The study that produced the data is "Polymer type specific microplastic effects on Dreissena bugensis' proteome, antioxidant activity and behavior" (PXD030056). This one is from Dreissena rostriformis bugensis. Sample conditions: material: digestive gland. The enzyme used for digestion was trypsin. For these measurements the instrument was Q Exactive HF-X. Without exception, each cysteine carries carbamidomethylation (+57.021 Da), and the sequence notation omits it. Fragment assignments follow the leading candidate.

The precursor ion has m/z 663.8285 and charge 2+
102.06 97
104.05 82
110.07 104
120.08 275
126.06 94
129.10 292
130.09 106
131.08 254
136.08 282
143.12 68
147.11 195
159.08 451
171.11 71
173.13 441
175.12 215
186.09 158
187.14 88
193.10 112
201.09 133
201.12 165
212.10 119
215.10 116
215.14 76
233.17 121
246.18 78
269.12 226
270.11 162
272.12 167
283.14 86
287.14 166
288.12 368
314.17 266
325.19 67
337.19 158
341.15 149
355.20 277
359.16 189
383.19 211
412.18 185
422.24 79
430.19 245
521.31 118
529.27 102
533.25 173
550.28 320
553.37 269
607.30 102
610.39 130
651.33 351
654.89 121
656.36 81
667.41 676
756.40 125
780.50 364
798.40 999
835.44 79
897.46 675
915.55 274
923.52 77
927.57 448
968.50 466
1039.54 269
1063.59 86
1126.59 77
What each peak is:
175.12 y1 +R
550.28 y4 +PMF
651.33 y5 +T
798.40 y6 +F
897.46 y7 +V
968.50 y8 +A
1039.54 y9 +A
159.08 b2 +SA
288.12 b3 +E
359.16 b4 +A
430.19 b5 +A
533.25 y4-NH3
270.11 b3-H2O
341.15 b4-H2O
412.18 b5-H2O
131.08 a2
143.12 AV-CO internal
171.11 AV internal
201.09 AE internal
272.12 AEA internal
102.06 immonium E
104.05 immonium M
120.08 immonium F
Rank 1: SAEAAVFTPMFR, confident, 99%
Elemental formula: C60H91N15O17S | Calculated mass: 1325.6438 Da | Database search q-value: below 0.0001 | Protein: Uncharacterized protein (DPMN_000478, A0A9D4RPJ0) | Position in protein: 149-160 | Observed mass: 1325.642 Da | Stretches of unproven order: S1-A2, P9-F11
Likely also present: QGTIFLGGPPLVK/2 at m/z 663.89, with y1 147.11, b2 186.09, y2 246.18, b3 287.14, y5 553.37, y6 610.39, y7 667.41, y8 780.50, y9 927.57